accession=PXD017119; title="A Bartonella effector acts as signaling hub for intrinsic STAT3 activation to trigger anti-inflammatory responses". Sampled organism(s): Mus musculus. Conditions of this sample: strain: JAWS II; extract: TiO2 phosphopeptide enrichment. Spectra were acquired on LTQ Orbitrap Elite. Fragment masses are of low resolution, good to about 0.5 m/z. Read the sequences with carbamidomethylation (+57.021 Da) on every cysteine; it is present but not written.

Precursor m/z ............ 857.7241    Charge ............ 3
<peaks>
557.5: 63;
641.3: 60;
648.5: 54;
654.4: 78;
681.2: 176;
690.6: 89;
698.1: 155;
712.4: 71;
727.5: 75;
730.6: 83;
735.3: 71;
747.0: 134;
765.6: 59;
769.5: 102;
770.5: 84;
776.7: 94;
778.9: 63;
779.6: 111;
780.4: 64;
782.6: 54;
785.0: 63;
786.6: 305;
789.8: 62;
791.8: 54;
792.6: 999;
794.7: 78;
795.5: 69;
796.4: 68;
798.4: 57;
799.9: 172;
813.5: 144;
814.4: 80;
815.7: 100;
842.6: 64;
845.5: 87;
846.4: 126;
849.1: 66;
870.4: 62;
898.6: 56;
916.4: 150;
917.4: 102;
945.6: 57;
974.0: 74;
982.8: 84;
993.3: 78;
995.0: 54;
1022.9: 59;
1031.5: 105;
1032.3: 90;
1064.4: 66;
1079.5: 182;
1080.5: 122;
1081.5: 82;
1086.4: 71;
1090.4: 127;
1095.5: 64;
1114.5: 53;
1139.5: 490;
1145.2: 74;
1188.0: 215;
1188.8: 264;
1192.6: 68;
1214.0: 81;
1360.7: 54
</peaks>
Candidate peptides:
1. VPPTDS[+79.9663]RPNS[+79.9663]PALYFDASLVHK, probability 85%
2. VPPT[+79.9663]DSRPNS[+79.9663]PALYFDASLVHK, probability 10%
Monoisotopic mass: 2570.1608 Da | Precursor error: -4.0 ppm | Intensity explained: 54% | Backbone bonds with an ion: 10 of 21 | From protein: TSC22 domain family protein 4 (Tsc22d4, Q9EQN3) | Residues: 249-270 | Protein's organism: Mus musculus
Marked peaks, assuming the first:
b(12)-H3PO4(2+) 641.3
y(6) 654.4
y(12)(2+) or b(12)-H2O(2+) 681.2
b(12)(2+) 690.6
b(13)-H3PO4(2+) 698.1
b(7)-H3PO4 735.3
b(13)(2+) 747.0
y(7) 769.5
b(14)-H3PO4(2+) 779.6
y(20)-H2O(3+) 786.6
y(20)(3+) 792.6
y(8) 916.4
y(8) M+1 917.4
b(17)(2+) 995.0
y(17)(2+) 1031.5
y(9) 1079.5
y(9) M+1 1080.5
y(19)-H3PO4(2+) 1090.4
y(19)(2+) 1139.5
y(20)(2+) 1188.0
y(10) 1192.6
y(12) 1360.7